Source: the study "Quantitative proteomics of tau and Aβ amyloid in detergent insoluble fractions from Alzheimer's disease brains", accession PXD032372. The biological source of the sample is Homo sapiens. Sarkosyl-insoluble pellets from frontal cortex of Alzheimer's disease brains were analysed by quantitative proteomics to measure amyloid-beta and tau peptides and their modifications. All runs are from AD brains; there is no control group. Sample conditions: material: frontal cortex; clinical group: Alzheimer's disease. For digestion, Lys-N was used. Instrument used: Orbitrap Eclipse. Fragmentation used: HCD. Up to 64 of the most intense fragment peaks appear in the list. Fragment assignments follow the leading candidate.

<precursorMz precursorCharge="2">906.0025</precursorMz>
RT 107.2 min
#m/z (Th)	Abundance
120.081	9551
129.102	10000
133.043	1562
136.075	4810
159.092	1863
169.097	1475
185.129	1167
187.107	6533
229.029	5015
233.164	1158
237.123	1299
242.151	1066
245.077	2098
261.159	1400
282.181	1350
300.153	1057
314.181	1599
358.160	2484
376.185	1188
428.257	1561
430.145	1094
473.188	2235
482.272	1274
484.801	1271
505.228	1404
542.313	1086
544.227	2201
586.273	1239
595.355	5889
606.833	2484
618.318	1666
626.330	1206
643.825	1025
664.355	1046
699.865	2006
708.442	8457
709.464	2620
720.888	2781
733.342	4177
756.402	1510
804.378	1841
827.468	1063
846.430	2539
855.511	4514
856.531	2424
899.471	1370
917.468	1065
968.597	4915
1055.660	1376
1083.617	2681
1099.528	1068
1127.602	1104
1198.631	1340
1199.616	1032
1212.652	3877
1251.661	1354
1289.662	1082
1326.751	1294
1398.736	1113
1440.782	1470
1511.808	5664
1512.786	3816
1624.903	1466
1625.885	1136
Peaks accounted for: y2 +AP at 187.107, b3 +KNA at 314.181, b5 +PA at 482.272, b6 +I at 595.355, b7 +I at 708.442, b8 +F at 855.511, b8^2+ at 428.257, b9 +I at 968.597, b9^2+ at 484.801, b10 +D at 1083.617, b10^2+ at 542.313, b11 +E at 1212.652, b11^2+ at 606.833, b13 +LD at 1440.782, b13^2+ at 720.888, b14 +A at 1511.808, b14^2+ at 756.402, b15 +I at 1624.903, y2-18 at 169.097, y3-18 at 282.181, y11-18 at 1198.631, internal AI at 185.129, internal IF-28 at 233.164, internal DE at 245.077, internal IF at 261.159, internal LDA at 300.153, internal IDE at 358.160, internal FID at 376.185, internal DELD at 473.188, internal FIDE at 505.228, imm F at 120.081
Proposed peptide: KNAPAIIFIDELDAIAP - confident, 99%
PTMs: none | Elemental formula: C84H135N19O25 | Monoisotopic mass: 1809.9877 Da | Mass error: +1.5 ppm | Backbone bonds with an ion: 11 of 16 | Protein's organism: Homo sapiens | Measured neutral mass: 1809.990 Da